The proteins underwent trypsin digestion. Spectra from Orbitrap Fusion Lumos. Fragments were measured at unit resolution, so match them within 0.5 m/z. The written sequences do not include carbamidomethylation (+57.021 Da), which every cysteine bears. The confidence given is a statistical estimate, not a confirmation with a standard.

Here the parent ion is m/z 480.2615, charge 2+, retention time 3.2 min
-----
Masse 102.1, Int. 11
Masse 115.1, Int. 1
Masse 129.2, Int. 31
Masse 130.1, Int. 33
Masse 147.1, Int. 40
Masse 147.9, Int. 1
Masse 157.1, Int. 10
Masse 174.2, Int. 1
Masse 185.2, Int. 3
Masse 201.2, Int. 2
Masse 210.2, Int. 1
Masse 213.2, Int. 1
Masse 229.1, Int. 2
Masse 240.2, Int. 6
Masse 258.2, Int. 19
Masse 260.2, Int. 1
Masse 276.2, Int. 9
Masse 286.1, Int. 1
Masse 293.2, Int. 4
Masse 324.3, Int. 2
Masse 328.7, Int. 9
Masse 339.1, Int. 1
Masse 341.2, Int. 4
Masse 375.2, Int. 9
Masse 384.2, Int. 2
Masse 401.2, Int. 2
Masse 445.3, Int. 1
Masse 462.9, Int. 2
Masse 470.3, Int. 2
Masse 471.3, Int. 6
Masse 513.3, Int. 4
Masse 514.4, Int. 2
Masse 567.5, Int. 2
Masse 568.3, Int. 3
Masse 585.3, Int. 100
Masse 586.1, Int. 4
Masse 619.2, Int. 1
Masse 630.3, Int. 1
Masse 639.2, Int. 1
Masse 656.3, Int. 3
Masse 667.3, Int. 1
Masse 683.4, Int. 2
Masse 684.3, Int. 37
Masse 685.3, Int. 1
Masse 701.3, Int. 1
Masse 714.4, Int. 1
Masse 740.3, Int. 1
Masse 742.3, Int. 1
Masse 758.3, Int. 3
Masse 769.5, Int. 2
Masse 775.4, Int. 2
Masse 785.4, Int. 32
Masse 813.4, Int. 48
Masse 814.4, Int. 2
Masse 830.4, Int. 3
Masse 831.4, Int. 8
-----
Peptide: ALREDVEK - confident, 99%
Mods: none; Formula: C40H70N12O15; Calculated monoisotopic mass: 958.5084 Da; Mass error: +0.1 ppm; Explained intensity: 76%; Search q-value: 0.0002; Observed mass: 958.508 Da; Stretches of unproven order: A1-L2
Ions assigned:
585.3	b5+
813.4	b7+
147.1	y1+
684.3	b6+
130.1	y1-NH3+
129.2	y1-H2O+
258.2	y2-H2O+
157.1	a2+
276.2	y2+
375.2	y3+
471.3	precursor-H2O++
341.2	b3+
293.2	b5++
656.3	a6+
758.3	y6-NH3+
185.2	b2+
568.3	b5-NH3+
775.4	y6+
324.3	b3-NH3+
470.3	b4+
814.4	b7+ M+1
685.3	b6+ M+1